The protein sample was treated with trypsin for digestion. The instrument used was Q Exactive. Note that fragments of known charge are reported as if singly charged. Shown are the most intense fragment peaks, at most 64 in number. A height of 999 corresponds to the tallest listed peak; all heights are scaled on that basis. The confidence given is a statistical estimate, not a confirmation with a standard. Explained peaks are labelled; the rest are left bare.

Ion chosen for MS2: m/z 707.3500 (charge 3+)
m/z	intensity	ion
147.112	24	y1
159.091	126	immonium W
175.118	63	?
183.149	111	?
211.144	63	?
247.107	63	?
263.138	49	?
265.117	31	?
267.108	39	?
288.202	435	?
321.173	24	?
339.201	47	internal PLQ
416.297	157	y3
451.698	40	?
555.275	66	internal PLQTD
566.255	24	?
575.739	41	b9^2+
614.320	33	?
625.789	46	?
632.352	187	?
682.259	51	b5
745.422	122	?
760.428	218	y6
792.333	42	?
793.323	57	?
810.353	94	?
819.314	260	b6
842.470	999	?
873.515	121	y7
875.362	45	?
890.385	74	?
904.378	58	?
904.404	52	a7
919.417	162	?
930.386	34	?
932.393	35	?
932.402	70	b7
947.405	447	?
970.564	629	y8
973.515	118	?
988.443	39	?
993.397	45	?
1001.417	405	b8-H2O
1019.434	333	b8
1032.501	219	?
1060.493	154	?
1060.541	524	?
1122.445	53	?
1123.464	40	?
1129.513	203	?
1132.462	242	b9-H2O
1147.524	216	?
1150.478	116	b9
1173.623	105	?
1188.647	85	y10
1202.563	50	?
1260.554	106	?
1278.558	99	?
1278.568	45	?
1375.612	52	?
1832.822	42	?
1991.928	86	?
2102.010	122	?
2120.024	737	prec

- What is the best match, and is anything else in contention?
  DNWHEHISMPLQTDLRK [0.99]